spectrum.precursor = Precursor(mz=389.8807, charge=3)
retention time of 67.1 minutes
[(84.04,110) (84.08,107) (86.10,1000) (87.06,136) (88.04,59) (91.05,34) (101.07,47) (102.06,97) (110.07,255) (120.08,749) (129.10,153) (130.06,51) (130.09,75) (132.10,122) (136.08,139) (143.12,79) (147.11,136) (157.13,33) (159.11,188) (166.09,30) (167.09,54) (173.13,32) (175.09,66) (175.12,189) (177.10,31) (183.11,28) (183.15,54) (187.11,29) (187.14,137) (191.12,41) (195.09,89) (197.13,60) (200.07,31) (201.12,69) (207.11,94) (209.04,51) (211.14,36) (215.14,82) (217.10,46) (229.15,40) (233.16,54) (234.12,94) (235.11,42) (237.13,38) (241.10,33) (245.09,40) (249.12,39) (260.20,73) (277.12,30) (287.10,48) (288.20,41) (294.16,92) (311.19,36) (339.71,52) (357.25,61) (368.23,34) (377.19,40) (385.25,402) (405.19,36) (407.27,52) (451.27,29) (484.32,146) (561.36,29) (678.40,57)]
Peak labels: imm E-H2O (84.04); imm L/I (86.10); a1+ (87.06); imm E (102.06); imm H (110.07); imm F (120.08); int GH-CO (167.09); y1+ (175.12); int PI-CO (183.15); int GH (195.09); int VP (197.13); int PI (211.14); a2+ (234.12); int HV (237.13); b2-NH3+ (245.09); int FE-CO (249.12); int FE (277.12); y2+ (288.20); int VGH (294.16); y5++ (311.19); y6++ (339.71); y3-NH3+ (368.23); y3+ (385.25); y4+ (484.32); y6+ (678.40)
Peptide: NFEVGHVPIR (confidence 99%)
PTMs: none
Molecular formula: C53H82N16O14
Calculated monoisotopic mass: 1166.6196 Da
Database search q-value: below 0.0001
Protein match: Methionine aminopeptidase 2 (metap2b, Q7SXK1)
Location: 384-393
Observed mass: 1166.620 Da
Residues the ladder does not order: N1-V4

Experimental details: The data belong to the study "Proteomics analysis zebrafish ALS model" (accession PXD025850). organism=Danio rerio. Larvae lysed, TCA/acetone precipitation, urea, DTT reduction, iodoacetamide alkylation, trypsin digestion, C18 ZipTip cleanup; Easy-nLC II nanoLC on C18 column coupled to Q Exactive, data-dependent top17, 140 min gradient. Sample conditions: material: whole larvae; time: 6 days post fertilization. Digestion was done with trypsin. The mass spectrometer was Q Exactive.